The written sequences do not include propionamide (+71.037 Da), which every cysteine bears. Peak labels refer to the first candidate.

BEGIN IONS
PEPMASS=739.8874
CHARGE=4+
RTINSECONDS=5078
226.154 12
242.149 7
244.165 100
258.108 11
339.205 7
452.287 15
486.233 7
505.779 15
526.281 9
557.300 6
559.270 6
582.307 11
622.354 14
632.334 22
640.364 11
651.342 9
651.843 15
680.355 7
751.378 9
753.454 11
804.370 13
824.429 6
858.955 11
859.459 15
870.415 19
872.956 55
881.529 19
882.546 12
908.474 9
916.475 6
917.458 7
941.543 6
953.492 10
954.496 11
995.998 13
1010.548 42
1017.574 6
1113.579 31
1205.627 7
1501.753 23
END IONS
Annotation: 244.165: y2 +PK, 632.334: y6, 804.370: y8 +GD, 917.458: y9 +I, 1113.579: y11 +PV, 557.300: y11²⁺, 824.429: y16²⁺, 872.956: y17²⁺ +P, 582.307: y17³⁺, 908.474: y18²⁺ +A, 452.287: b5, 640.364: b7 +ST, 753.454: b8 +L, 1010.548: b10 +QE, 226.154: y2-H2O, 622.354: b7-H2O, 242.149: int(LQ), 258.108: int(QE), 339.205: int(PAAV)
ID: LPAAVSTLQEMAPGTTFKPVIGDSSVDPK
Assignment confidence: 0.90
Other contenders: none in contention
Calculated mass: 2955.5263 Da
Mass error: -2.0 ppm
Explained intensity: 62%
Bonds covered: 12 of 28
Species: Bos taurus
Residues whose order the peaks leave open: L1-V5, S6-T7, Q9-E10, G14-K18, P19-V20, G22-D23, S24-D27, P28-K29

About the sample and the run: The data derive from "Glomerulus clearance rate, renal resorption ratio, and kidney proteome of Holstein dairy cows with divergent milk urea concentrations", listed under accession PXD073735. This sample is of Bos taurus origin. Recorded for this sample: strain: German Holstein; material: kidney cortex and medulla; medium: total mixed ration, 15% crude protein. The proteins were cleaved with trypsin. Recorded on Q Exactive HF.